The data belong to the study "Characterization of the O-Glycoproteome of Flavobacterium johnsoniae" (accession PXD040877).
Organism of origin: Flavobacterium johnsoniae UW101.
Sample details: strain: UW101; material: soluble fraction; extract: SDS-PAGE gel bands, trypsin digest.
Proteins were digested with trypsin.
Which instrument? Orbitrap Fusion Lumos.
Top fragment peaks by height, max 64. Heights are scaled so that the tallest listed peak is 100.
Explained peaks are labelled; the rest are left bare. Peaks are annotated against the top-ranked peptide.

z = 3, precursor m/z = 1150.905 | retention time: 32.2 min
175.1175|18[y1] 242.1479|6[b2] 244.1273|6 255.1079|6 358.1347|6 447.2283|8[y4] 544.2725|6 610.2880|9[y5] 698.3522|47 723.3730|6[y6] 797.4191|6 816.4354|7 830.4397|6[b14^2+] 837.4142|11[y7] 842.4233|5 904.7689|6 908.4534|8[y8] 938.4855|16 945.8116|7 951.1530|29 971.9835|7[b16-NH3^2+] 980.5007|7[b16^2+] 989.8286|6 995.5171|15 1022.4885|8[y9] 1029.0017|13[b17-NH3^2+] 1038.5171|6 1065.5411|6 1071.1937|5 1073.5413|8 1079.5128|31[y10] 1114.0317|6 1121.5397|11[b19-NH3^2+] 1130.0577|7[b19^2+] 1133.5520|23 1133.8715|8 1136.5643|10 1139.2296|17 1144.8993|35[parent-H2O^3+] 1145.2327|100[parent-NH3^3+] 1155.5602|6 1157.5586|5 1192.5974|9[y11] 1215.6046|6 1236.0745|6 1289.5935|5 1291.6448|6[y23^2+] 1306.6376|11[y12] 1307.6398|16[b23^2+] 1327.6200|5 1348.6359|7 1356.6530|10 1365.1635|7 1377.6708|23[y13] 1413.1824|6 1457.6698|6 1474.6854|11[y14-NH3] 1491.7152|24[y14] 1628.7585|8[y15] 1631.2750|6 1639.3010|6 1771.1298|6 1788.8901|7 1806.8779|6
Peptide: QLNEDLRIRLTGSYYHNANLGNANIYSANR
Match confidence: almost certain, 99%
Modifications: none
Elemental formula: C148H232N48O48
Monoisotopic mass: 3449.7189 Da
Bonds covered: 16 of 29
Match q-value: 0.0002
From protein: Porin (Fjoh_1779, A5FJ03)
Neutral mass: 3449.693 Da
Order not fixed by the main ion series: Q1-L2, N3-R7, I8-Y14, S27-N29